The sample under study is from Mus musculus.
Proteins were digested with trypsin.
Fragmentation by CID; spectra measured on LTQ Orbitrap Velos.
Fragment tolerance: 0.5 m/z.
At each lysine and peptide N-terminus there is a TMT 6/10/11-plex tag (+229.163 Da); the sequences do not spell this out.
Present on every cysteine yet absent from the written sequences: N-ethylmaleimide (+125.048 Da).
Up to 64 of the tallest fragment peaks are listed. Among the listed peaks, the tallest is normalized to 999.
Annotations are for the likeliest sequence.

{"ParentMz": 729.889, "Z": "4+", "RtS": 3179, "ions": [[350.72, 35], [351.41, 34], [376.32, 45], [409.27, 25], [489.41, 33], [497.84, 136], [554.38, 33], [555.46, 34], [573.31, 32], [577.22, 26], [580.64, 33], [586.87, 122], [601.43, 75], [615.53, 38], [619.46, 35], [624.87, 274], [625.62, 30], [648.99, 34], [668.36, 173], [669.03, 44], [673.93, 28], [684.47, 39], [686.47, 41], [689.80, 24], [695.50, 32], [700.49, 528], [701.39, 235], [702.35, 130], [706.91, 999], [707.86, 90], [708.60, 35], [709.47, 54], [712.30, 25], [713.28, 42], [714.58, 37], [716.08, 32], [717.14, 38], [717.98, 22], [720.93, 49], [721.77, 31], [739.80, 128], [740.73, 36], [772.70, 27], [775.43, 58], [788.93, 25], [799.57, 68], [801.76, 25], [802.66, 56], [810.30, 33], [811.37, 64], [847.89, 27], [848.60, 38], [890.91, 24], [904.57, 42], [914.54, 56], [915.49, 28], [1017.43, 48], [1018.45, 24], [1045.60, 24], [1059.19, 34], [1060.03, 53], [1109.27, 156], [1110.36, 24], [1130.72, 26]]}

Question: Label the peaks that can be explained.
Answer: 376.32 y1, 489.41 y2, 700.49 y4, 799.57 y5, 914.54 y6, 1045.60 y7, 648.99 y9++, 497.84 b4++, 586.87 b10+++, 624.87 b11+++, 706.91 b13+++, 1109.27 b14++, 739.80 b14+++, 668.36 b6++ or b12+++, 701.39 y4 iso1, 915.49 y6 iso1

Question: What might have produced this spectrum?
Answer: KYEDICPSTHNMDVPNIK 0.99

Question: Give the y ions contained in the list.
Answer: y1, y2, y4, y5, y6, y7 and y9.

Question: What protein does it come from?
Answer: Eukaryotic translation initiation factor 5A-1 (Eif5a, P63242), residues 68 to 85; it is shared, with other genes numbering 1.